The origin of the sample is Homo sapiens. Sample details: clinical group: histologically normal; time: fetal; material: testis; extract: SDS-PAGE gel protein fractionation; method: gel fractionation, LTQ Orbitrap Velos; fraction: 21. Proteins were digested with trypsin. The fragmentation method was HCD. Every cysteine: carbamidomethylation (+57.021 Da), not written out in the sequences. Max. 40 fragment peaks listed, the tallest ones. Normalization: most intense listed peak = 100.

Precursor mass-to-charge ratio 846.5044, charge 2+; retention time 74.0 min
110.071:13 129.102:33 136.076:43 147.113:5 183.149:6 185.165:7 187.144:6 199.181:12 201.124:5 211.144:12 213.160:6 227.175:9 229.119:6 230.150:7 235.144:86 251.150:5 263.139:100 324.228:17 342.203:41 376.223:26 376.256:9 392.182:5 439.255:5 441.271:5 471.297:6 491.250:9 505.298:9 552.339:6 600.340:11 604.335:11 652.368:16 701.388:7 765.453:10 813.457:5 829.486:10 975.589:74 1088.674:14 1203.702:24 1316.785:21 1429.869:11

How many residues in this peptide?
It contains 14 residues.

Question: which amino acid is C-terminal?
That is lysine (K).

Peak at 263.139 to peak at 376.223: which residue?
The observed gap, 113.084, agrees with the residue mass of leucine or isoleucine (L/I), 113.084.

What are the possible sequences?
1. YVILDIPLLFETKK [near certain]

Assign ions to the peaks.
129.102 y1-H2O+ | 136.076 imm Y | 147.113 y1+ | 183.149 int(IP-CO) | 185.165 int(VI-CO) | 199.181 int(IL-CO) | 201.124 int(LD-CO) | 211.144 int(IP) | 213.160 int(VI) | 227.175 int(IL) | 229.119 int(LD) | 230.150 int(TK) | 235.144 a2+ | 263.139 b2+ | 324.228 int(IPL) | 342.203 int(ILD) | 376.223 b3+ | 376.256 y3+ | 439.255 int(LDIP) | 441.271 int(VILD) | 471.297 b4-H2O+ | 491.250 int(LFET) | 505.298 y4+ | 600.340 int(PLLFE) | 604.335 b5+ | 652.368 y5+ | 701.388 int(PLLFET) | 765.453 y6+ | 975.589 y8+ | 1088.674 y9+ | 1203.702 y10+ | 1316.785 y11+ | 1429.869 y12+